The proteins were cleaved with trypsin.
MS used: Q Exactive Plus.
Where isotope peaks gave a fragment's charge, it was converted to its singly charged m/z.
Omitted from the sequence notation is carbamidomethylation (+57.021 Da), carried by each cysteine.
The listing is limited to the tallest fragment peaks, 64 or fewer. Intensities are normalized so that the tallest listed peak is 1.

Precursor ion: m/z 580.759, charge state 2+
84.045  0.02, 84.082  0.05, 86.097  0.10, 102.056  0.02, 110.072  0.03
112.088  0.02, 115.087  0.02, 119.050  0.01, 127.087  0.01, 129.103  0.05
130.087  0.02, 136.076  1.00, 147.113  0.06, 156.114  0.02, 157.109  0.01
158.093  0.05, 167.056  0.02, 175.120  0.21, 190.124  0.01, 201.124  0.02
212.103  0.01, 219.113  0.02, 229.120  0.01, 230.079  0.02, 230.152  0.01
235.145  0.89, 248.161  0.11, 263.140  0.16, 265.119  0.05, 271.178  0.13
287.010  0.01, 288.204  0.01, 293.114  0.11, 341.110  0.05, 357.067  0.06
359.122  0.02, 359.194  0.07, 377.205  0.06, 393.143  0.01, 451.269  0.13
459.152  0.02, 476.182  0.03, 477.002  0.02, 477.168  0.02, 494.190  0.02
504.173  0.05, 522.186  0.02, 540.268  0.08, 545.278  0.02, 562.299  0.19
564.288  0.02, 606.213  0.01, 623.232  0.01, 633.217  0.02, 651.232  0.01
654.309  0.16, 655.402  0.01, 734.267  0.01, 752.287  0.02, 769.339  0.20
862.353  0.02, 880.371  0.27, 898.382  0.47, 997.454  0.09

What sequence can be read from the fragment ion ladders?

The precursor at m/z 580.759, charge 2+, has a neutral mass of 1159.503 Da.

y series, C-terminal end first, starting from the mass of water plus a proton (19.018):
y1 147.113: +128.095 = K
y2 248.161: +101.048 = T
y3 377.205: +129.044 = E
y4 540.268: +163.063 = Y
y5 654.309: +114.041 = N
y6 769.339: +115.030 = D
y7 898.382: +129.043 = E
y8 997.454: +99.072 = V
From the final y ion to the whole peptide (MH+): 163.06 = Y

Sequence matched: YVEDNYETK (theoretical mass 1159.503 Da).

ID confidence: 99%
Fragment ions: y1+ 147.11 | y2+ 248.16 | y3+ 377.21 | y4+ 540.27 | y5+ 654.31 | y6+ 769.34 | y7+ 898.38 | y8+ 997.45 | b2+ 263.14 | y1-H2O+ 129.10 | y1-NH3+ 130.09 | y2-H2O+ 230.15 | y3-H2O+ 359.19 | y7-H2O+ 880.37 | a2+ 235.15 | int. VE-CO 201.12 | int. VE 229.12 | int. DN 230.08 | int. YE-CO 265.12 | int. YE 293.11 | int. EDN-H2O 341.11 | int. EDN 359.12 | int. DNY 393.14 | int. EDNY 522.19 | imm(E-H2O) 84.05 | imm(K-NH3) 84.08 | imm(E) 102.06 | imm(Y) 136.08